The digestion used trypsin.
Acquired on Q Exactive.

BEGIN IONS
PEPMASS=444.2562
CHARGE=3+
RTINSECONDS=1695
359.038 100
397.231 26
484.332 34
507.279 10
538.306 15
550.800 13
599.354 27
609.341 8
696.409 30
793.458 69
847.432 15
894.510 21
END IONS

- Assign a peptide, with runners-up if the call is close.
  IVSHTPPDLVPR - secure

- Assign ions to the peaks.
  397.231: y7++, 484.332: y4, 507.279: y9-H2O++, 538.306: b5, 550.800: y10-H2O++, 599.354: y5, 609.341: y11++, 696.409: y6, 793.458: y7, 847.432: b8, 894.510: y8

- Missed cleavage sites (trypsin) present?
  Count: 0.